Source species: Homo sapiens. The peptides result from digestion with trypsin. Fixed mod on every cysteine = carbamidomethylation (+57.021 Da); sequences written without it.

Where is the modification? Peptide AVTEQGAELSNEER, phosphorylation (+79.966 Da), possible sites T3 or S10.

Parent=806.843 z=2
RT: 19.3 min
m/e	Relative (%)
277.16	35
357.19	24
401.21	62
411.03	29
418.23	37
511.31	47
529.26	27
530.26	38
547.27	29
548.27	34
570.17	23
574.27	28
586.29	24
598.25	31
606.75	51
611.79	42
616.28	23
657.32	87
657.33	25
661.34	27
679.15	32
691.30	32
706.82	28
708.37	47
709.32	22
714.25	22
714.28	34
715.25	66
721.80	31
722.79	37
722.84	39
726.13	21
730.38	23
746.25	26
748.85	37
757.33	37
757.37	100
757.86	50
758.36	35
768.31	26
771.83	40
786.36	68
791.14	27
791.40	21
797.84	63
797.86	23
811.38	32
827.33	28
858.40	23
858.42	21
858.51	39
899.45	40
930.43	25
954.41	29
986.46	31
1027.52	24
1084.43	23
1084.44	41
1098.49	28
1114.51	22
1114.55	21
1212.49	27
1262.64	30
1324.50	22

It sits on S10: AVTEQGAELS(ph)NEER. Ion(s) b(4) at 401.21, b(7) at 657.32 and b(8) at 786.36: match for S10, no match for T3.

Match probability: 90%
Marked peaks:
401.21	b(4)
529.26	b(5)
586.29	b(6)
606.75	y(10)++
616.28	y(5)-H3PO4
657.32	b(7)
714.25	y(5)
721.80	y(12)++
757.86	precursor-H3PO4++
786.36	b(8)
797.84	precursor-H2O++
827.33	y(6)
858.40	y(7)-H3PO4
899.45	b(9)
986.46	y(9)-H3PO4
1084.43	y(9)
1114.51	y(10)-H3PO4
1212.49	y(10)
1324.50	y(11)-NH3